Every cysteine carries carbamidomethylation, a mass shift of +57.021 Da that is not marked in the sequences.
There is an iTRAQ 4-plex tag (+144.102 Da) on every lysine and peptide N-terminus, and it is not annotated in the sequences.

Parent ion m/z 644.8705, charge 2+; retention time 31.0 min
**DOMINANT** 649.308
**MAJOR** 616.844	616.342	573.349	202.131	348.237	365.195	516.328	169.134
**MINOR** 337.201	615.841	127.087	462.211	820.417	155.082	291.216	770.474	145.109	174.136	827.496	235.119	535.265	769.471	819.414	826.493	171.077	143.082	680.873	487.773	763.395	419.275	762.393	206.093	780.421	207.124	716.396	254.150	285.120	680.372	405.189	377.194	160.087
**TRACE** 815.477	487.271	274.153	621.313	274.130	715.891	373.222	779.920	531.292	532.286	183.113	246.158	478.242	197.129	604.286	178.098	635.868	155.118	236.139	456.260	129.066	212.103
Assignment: EVTGIITQGAR - 90%
Theoretical neutral mass: 1287.7268 Da | Matched intensity: 7% | Protein: Lactadherin (MFGE8, Q08431) | Protein positions: 298-308 | Neutral mass: 1287.726 Da | Order not fixed by the main ion series: T7-G9, A10-R11
Assignments:
145.109	intact tag
246.158	y2+
274.153	b1+
373.222	b2+
456.260	b3-H2O+
531.292	b4+
532.286	y5+
635.868	precursor-H2O++
815.477	y8+

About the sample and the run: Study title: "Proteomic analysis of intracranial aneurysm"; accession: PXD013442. The specimen is from Homo sapiens. The sample: material: brain vessel tissue; groups in itraq mix: control and three intracranial aneurysm subgroups (pooled). Cleavage enzyme: trypsin. The instrument was LTQ Orbitrap, and the fragmentation method was HCD.